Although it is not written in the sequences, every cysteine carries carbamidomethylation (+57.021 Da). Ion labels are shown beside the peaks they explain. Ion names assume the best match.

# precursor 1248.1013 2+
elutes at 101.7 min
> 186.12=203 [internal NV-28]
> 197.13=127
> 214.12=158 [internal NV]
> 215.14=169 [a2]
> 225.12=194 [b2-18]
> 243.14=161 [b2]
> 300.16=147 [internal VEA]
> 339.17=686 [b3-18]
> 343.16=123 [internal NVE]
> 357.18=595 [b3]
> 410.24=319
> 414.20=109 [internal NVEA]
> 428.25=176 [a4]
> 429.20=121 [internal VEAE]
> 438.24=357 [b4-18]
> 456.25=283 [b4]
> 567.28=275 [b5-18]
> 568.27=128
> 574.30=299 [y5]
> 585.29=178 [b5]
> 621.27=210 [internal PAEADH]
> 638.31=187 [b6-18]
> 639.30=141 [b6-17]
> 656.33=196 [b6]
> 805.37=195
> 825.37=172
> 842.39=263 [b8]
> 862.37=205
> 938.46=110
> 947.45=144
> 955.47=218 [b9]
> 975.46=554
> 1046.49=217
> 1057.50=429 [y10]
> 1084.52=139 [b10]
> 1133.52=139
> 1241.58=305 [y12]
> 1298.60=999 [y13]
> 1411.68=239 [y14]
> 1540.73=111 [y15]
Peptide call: ELNVEAEGIEIGPSPAEADHIASF
Probability correct: 0.99
Also possible: none close
Calculated monoisotopic mass: 2494.1864 Da
Precursor error: +0.7 ppm
Cleavages seen: 12 of 23

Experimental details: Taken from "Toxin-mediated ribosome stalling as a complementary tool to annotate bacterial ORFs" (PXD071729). The sample was obtained from Mycobacterium tuberculosis H37Rv. The protease used was trypsin. Spectra from Orbitrap Eclipse.